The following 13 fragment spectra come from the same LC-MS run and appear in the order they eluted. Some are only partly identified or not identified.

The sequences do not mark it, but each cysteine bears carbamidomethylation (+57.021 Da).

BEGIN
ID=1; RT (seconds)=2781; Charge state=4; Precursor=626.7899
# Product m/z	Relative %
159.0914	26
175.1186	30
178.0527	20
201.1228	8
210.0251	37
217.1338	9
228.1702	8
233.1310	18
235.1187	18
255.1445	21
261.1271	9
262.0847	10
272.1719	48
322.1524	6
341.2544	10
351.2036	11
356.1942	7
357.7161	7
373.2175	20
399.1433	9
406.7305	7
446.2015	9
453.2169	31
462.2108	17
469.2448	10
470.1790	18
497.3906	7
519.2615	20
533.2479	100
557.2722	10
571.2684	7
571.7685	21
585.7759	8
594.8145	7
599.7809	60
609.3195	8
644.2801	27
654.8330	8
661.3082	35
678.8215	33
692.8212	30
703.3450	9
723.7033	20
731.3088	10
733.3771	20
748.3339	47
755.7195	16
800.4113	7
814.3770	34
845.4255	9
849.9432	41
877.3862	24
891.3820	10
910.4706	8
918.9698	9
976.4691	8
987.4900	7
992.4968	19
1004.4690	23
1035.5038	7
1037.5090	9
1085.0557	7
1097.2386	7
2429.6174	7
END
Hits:
- TCHAHGQVLHGWLEESQCTPR isolated at M+1 (99%)
PTMs: only the fixed ones | Calculated monoisotopic mass: 2502.1281 Da | Source protein: von Willebrand factor (vwf, A0ABM3CDC4) | Species: Salmo salar | Precursor neutral mass: 2503.130 Da (M+1 peak) | Residues whose order the peaks leave open: T1-C2, H5-V8, L13-E14
Explained peaks: immonium W (159.0914); y1 (175.1186); y2-NH3 (255.1445); b2 (262.0847); y2 (272.1719); y5-H2O++ (322.1524); y3-NH3 (356.1942); y3 (373.2175); b3 (399.1433); b8++ (446.2015); b12+++ (462.2108); b4 (470.1790); y4 (533.2479); b10++ (571.2684); b10++ isotope (571.7685); b11++ (599.7809); y5-NH3 (644.2801); y5 (661.3082); b12++ (692.8212); y6-NH3 (731.3088); y6 (748.3339); y7 (877.3862); b8 (891.3820); a9 (976.4691); b9 (1004.4690)

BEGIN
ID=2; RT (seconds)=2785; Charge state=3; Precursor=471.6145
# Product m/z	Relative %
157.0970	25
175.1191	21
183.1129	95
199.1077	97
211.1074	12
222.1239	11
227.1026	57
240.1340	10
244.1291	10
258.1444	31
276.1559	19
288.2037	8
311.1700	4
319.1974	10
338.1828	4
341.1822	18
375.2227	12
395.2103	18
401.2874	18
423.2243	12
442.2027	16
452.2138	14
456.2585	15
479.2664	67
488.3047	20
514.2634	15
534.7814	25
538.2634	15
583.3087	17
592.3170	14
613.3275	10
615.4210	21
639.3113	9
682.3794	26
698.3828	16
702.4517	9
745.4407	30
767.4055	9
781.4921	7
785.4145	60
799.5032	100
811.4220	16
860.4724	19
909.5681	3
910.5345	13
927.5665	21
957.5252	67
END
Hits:
- VGEAKQPSTILLR isolated at M+1 (99%)
PTMs: none | Calculated monoisotopic mass: 1410.8195 Da | Source protein: coagulation factor Xa (f10, A0A1S3MXE9) | Species: Salmo salar | Precursor neutral mass: 1411.822 Da (M+1 peak) | Residues whose order the peaks leave open: V1-G2, E3-K5, T9-I10
Explained peaks: b2 (157.0970); y1 (175.1191); a3 (258.1444); y2 (288.2037); y3 (401.2874); b6 (613.3275); y5 (615.4210); y6 (702.4517); y7-H2O (781.4921); y7 (799.5032); y8-NH3 (910.5345); y8 (927.5665)

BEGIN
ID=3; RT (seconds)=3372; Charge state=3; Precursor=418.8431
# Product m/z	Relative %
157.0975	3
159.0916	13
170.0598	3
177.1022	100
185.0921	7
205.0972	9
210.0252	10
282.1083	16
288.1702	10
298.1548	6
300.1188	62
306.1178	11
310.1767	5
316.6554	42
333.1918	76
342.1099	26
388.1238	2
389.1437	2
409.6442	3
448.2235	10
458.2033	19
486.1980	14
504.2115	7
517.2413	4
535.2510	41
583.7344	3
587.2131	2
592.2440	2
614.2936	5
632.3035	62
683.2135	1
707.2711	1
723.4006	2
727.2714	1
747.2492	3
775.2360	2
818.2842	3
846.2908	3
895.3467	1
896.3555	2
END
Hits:
- ACGAGLDYVYK and a calcium ion in place of two protons (+37.947 Da), position not fixed by the fragments (40%)
- something unlisted (60%)
Precursor neutral mass: 1253.507 Da
Explained peaks: y2 (310.1767); y10-NH3++ (583.7344); y10++ (592.2440); b7 (683.2135); y5-H2O (707.2711); a8 (818.2842); b8 (846.2908)

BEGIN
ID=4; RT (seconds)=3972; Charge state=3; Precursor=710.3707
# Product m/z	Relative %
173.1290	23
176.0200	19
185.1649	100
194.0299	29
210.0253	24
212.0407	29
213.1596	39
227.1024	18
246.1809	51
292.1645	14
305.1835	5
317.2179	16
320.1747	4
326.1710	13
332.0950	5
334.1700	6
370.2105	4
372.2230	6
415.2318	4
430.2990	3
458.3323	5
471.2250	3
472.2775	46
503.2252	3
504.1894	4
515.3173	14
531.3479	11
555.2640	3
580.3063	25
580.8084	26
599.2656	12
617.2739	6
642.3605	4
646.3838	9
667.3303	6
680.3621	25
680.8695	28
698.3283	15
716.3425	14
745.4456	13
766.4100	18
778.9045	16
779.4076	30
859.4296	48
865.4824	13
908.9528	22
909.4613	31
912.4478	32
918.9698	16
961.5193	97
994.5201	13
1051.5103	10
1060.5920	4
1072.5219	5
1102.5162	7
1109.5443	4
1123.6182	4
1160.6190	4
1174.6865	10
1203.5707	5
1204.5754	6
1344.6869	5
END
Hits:
- YKSGLAEEQKEVFFPEVK isolated at M+1 (90%)
PTMs: none | Calculated monoisotopic mass: 2127.0888 Da | Source protein: Fibrinogen alpha chain isoform X1 (fga, A0A1S3SBW9) | Species: Salmo salar | Precursor neutral mass: 2128.090 Da (M+1 peak) | Residues whose order the peaks leave open: Y1-K2, S3-K10, P15-E16, V17-K18
Explained peaks: y2 (246.1809); b2 (292.1645); y4 (472.2775); y6 (766.4100); y7 (865.4824); y16++ (918.9698); y8 (994.5201); b12-H2O (1344.6869)

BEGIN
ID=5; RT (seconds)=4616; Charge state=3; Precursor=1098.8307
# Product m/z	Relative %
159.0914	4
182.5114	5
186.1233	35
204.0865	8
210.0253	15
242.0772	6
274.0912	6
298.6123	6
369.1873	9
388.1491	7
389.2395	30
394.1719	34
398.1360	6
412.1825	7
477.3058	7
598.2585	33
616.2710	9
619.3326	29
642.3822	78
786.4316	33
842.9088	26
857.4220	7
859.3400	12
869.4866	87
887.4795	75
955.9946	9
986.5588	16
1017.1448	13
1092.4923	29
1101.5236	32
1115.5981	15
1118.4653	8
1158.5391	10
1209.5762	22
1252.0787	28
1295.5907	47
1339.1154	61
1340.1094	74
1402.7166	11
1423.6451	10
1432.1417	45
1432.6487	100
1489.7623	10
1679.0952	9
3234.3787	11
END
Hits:
- EDGKWSSSTDCELITCGEPRDPLVSSPNR isolated at M+2 (90%)
PTMs: only the fixed ones | Calculated monoisotopic mass: 3291.4772 Da | Source protein: Complement factor H (LOC106595673, A0ABM3CBC1) | Species: Salmo salar | Precursor neutral mass: 3293.470 Da (M+2 peak) | Residues whose order the peaks leave open: E1-K4, S8-E12, T15-E18, P19-D21, P22-R29
Explained peaks: immonium W (159.0914); y3-NH3 (369.1873); b4-H2O (412.1825); b5-H2O (598.2585); b5 (616.2710); y11++ (619.3326); y15++ (842.9088); y8 (869.4866); y17++ (955.9946); precursor-NH3+++ (1092.4923); y22++ (1252.0787); y23++ (1295.5907); y24++ (1339.1154); y25-NH3++ (1423.6451); y25++ (1432.1417); y25++ isotope (1432.6487)

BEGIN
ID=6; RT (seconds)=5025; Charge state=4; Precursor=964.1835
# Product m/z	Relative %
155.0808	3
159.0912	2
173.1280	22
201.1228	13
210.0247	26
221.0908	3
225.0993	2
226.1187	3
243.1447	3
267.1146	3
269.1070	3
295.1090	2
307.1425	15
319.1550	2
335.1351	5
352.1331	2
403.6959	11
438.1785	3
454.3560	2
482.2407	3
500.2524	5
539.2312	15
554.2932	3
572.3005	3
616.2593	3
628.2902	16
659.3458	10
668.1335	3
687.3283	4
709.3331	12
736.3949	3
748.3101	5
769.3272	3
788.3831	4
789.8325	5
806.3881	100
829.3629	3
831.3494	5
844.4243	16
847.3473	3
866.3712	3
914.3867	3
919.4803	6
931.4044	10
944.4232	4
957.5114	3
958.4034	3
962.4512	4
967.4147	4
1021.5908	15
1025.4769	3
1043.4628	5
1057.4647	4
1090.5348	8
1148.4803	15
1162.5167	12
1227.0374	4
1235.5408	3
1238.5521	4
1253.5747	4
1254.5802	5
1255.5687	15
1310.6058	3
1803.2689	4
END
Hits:
- TVNKEDEDFQESN(deam)KMHSINGYMYGNLPGLTMCK isolated at M+2 (40%)
- TVNKEDEDFQESNKMHSIN(deam)GYMYGNLPGLTMCK isolated at M+2 (30%)
- TVNKEDEDFQ(deam)ESNKMHSINGYMYGNLPGLTMCK isolated at M+2 (10%)
- TVNKEDEDFQESNKMHSINGYMYGN(deam)LPGLTMCK isolated at M+2 (5%)
- something unlisted (15%)
Source protein: ferroxidase (cp, A0A1S3KL83) | Species: Salmo salar | Precursor neutral mass: 3852.705 Da (M+2 peak)
Explained peaks (top candidate): int. PG (155.0808); a2 (173.1280); b2 (201.1228); int. GY (221.0908); int. HS (225.0993); int. NK (243.1447); int. YM-CO (267.1146); int. MH (269.1070); int. YM (295.1090); y2 (307.1425); int. NGY (335.1351); int. GYM (352.1331); y7++ (403.6959); y3 (438.1785); int. PGLTM (500.2524); y4 (539.2312); b5-H2O (554.2932); b5 (572.3005); b6 (687.3283); y6 (709.3331); b13++ (769.3272); y7-H2O (788.3831); y7 (806.3881); b8-NH3 (914.3867); y8 (919.4803); b8 (931.4044); b16-H2O++ (958.4034); b16++ (967.4147); y10 (1090.5348)

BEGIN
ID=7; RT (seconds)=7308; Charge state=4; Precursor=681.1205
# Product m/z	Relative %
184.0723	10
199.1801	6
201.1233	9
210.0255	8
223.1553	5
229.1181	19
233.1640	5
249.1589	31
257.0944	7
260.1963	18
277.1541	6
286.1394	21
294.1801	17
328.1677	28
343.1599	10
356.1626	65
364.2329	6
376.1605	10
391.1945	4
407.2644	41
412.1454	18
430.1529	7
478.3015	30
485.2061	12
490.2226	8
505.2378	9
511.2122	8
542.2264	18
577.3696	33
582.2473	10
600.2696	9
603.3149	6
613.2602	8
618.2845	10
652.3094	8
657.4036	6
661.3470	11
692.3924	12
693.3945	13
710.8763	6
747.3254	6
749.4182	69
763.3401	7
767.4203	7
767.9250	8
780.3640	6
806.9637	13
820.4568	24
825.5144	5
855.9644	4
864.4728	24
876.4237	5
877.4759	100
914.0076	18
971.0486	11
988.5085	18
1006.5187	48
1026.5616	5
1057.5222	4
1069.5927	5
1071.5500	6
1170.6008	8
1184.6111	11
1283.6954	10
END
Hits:
- YINNFQIVDNLSDRGSLIIHLFK isolated at M+2 (99%)
PTMs: none | Calculated monoisotopic mass: 2718.4493 Da | Source protein: Venom factor isoform X1 (LOC106592053, A0ABM3DZ83) | Species: Salmo salar | Precursor neutral mass: 2720.453 Da (M+2 peak) | Residues whose order the peaks leave open: Y1-I2, N10-L11, S12-I18, I19-H20, F22-K23
Explained peaks: a2 (249.1589); b2 (277.1541); y2 (294.1801); int. DNL (343.1599); int. IIH (364.2329); int. NNF (376.1605); b3 (391.1945); y3 (407.2644); b4 (505.2378); b5 (652.3094); y5 (657.4036); y12++ (693.3945); b6-NH3 (763.3401); b6 (780.3640); y14++ (806.9637); y15-NH3++ (855.9644); y15++ (864.4728); b7-NH3 (876.4237); y16++ (914.0076)

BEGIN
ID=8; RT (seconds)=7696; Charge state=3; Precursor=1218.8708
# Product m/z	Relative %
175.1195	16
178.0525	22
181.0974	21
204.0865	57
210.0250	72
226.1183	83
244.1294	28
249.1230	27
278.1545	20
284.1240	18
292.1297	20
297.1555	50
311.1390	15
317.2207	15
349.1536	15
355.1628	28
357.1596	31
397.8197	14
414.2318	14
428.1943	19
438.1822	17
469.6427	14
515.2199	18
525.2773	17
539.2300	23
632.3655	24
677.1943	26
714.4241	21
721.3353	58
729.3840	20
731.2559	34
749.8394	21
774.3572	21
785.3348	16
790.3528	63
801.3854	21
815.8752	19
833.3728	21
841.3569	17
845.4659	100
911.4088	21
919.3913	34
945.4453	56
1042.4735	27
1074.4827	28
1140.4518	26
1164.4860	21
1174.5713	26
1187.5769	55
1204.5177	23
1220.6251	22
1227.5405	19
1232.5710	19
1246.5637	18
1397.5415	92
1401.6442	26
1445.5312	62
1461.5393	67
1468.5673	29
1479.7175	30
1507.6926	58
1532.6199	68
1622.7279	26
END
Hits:
- MPQASFQEMGGMVDKIVATVAPCCSGDM(ox)VTCMK isolated at M+2 (80%)
- MPQASFQEMGGM(ox)VDKIVATVAPCCSGDMVTCMK isolated at M+2 (5%)
- something unlisted (15%)
Localization is not certain.
Source protein: Albumin 1 (alb1, P21848) | Species: Salmo salar | Precursor neutral mass: 3653.591 Da (M+2 peak)
Explained peaks (top candidate): y2 (278.1545); y5-NH3++ (311.1390); b3 (357.1596); b4 (428.1943); y3 (438.1822); b5 (515.2199); y4 (539.2300); y6-CH4SO (721.3353); y12++ (731.2559); y6 (785.3348); b7 (790.3528); b8 (919.3913); y10-CH4SO (1140.4518); b11 (1164.4860); y12 (1461.5393); y13-CH4SO (1468.5673)

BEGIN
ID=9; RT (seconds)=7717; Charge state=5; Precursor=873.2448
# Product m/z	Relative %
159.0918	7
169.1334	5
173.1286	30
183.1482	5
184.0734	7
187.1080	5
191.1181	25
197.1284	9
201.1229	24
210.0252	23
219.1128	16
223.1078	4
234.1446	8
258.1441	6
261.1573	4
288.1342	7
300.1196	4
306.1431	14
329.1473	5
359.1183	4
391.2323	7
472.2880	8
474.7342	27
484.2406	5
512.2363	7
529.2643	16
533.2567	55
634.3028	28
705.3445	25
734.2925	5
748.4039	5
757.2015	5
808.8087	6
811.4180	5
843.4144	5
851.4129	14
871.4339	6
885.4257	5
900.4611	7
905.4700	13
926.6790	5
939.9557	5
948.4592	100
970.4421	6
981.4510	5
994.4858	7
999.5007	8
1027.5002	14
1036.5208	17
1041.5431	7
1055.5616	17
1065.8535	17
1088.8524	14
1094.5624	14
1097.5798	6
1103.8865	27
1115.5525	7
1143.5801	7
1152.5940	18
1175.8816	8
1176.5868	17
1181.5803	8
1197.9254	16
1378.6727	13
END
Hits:
- LSDNVLKPVIAMTMCQRFFTEVQRDQSLFSLATPSDSK isolated at M+2 (55%)
- something unlisted (45%)
Precursor neutral mass: 4361.188 Da (M+2 peak)
Explained peaks: a2 (173.1286); b2 (201.1229); y2 (234.1446); int. PSD (300.1196); int. DNV (329.1473); b5-NH3 (512.2363); b5 (529.2643); y5 (533.2567); y6 (634.3028); y7 (705.3445); b14-H2O++ (748.4039); y9 (905.4700); b27+++ (1065.8535); b29+++ (1152.5940); b30+++ (1181.5803)

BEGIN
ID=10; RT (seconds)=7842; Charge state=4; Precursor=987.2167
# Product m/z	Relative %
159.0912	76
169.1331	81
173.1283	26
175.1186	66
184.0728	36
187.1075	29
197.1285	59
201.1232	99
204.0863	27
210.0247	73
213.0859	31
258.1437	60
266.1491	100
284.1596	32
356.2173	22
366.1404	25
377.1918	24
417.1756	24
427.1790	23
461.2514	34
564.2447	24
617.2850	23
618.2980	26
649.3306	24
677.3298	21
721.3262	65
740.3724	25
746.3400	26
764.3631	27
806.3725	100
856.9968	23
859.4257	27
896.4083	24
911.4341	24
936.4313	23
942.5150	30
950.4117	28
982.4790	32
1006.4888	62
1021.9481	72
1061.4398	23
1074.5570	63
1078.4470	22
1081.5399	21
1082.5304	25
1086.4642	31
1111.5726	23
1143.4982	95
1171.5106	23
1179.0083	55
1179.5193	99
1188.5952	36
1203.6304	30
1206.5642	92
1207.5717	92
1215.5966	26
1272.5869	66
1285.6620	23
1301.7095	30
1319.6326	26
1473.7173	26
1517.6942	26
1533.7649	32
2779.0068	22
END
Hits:
- LSPDGFFLEISPVSVANEGDYECVIKQNDMEWQK isolated at M+1 (90%)
PTMs: only the fixed ones | Calculated monoisotopic mass: 3943.8285 Da | Source protein: Plasma protease C1 inhibitor (LOC106602690, A0A1S3RGH0) | Species: Salmo salar | Precursor neutral mass: 3944.838 Da (M+1 peak) | Residues whose order the peaks leave open: L1-S2, P3-F6, L8-E9, I10-V15, G19-V24, N28-D29, M30-E31, W32-K34
Explained peaks: immonium W (159.0912); a2 (173.1283); b2 (201.1232); y2-NH3 (258.1437); int. SPV-H2O (266.1491); int. SPV (284.1596); int. LEI (356.2173); int. PDGF (417.1756); y3 (461.2514); int. PDGFF (564.2447); b6 (617.2850); int. PDGFFL (677.3298); y5 (721.3262); b7-H2O (746.3400); b7 (764.3631); b8-H2O (859.4257); y7 (950.4117); precursor-H2O++++ (982.4790); b9 (1006.4888); y16++ (1021.9481); y8-NH3 (1061.4398); y8 (1078.4470); y17++ (1086.4642); y18++ (1143.4982); y19++ (1179.0083); y19++ isotope (1179.5193); b11-H2O (1188.5952); y9 (1206.5642); y9 isotope (1207.5717); b12-H2O (1285.6620); y10 (1319.6326)

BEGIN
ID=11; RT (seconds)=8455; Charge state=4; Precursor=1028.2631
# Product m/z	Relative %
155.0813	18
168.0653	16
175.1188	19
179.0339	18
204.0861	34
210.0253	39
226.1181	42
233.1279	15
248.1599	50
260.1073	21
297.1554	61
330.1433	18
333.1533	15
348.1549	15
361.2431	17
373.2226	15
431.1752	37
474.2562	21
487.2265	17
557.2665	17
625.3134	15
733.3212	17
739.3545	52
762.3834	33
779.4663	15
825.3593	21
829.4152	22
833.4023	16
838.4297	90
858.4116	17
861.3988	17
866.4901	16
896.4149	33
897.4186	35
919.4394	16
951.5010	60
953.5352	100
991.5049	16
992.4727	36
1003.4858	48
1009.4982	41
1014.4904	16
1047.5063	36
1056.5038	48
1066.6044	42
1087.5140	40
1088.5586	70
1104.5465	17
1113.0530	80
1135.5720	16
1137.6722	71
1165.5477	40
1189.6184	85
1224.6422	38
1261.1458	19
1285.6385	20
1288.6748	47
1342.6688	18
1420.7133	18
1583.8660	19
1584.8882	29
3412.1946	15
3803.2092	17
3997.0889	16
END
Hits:
- VPGFGQTYSVEFLDTNKLSGYFHTMVTHLVNMGYVR isolated at M+2 (75%)
- VPGFGQTYSVEFLDTN(deam)KLSGYFHTMVTHLVNMGYVR isolated at M+1 (15%)
The extra dalton could be deamidation or an isotope peak.
Source protein: Phosphatidylcholine-sterol acyltransferase (lcat, A0A1S3KMB6) | Species: Salmo salar | Precursor neutral mass: 4109.023 Da (M+2 peak)
Explained peaks (top candidate): y1 (175.1188); int. FGQ (333.1533); int. PGFGQ (487.2265); y5 (625.3134); y6 (739.3545); y14++ (829.4152); y7 (838.4297); b9-H2O (919.4394); y8 (951.5010); y18-H2O++ (1047.5063); y18++ (1056.5038); y9 (1088.5586); y19-NH3++ (1104.5465); y19++ (1113.0530); b11 (1165.5477); y10 (1189.6184); y33+++ (1285.6385); y11 (1288.6748)

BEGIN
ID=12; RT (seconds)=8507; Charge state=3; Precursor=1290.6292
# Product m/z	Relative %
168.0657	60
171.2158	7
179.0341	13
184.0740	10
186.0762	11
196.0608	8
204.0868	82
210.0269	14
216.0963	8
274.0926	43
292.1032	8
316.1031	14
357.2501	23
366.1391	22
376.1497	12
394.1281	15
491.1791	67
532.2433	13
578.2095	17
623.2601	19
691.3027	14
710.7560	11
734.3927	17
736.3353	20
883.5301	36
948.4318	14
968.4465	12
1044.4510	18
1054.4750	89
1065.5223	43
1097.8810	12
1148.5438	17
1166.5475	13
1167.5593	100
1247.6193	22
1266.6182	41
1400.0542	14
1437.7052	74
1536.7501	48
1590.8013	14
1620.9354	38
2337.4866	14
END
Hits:
- TDQHFHTVVTVFDSPYDDIIVGNVLGNFLSCSGGR isolated at M+3 (90%)
PTMs: only the fixed ones | Calculated monoisotopic mass: 3865.8370 Da | Source protein: Uncharacterized protein (LOC106570873, A0ABM3CXL7) | Species: Salmo salar | Precursor neutral mass: 3868.866 Da (M+3 peak) | Residues whose order the peaks leave open: T1-V9, V11-I20, G22-N23, G26-F28, S30-R35
Explained peaks: int. PYD (376.1497); int. YDD (394.1281); int. PYDD (491.1791); y6 (623.2601); y7 (736.3353); b8-H2O (948.4318); b18-NH3++ (1044.4510); y10 (1054.4750); b9 (1065.5223); b10-H2O (1148.5438); b10 (1166.5475); y11 (1167.5593); b11-H2O (1247.6193); y12 (1266.6182); y14 (1437.7052); y15 (1536.7501)

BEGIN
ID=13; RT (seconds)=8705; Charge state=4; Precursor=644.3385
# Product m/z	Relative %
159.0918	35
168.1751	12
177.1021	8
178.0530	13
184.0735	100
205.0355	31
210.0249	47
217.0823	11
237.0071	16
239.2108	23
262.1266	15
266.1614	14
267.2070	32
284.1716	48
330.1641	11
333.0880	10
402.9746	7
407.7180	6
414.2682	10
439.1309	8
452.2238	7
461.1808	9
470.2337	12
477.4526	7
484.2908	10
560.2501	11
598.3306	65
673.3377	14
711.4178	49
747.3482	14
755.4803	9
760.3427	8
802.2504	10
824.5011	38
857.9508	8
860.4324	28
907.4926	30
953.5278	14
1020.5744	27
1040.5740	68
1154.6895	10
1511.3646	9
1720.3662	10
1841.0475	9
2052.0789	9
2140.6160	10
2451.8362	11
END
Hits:
- LGFQDWLKDGCVLSELINSLHK isolated at M+2 (90%)
PTMs: only the fixed ones | Calculated monoisotopic mass: 2571.3155 Da | Precursor neutral mass: 2573.325 Da (M+2 peak) | Residues whose order the peaks leave open: L1-W6, K8-L13, S14-E15, S19-L20, H21-K22
Explained peaks: immonium W (159.0918); y2-H2O (266.1614); y2 (284.1716); int. LSE (330.1641); int. DGC (333.0880); int. NSLH (452.2238); int. KDGC (461.1808); y4 (484.2908); y5 (598.3306); y6 (711.4178); b6 (747.3482); y7 (824.5011); b7 (860.4324); y9 (1040.5740)

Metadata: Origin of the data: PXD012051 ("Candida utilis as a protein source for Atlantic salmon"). The sample material stems from Salmo salar. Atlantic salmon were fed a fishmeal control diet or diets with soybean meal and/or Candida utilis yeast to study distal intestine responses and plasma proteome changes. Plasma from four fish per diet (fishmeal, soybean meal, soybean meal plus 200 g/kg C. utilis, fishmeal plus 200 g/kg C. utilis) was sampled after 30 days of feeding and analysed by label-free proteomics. Recorded for this sample: material: blood plasma. Enzyme: trypsin. Recorded on Q Exactive.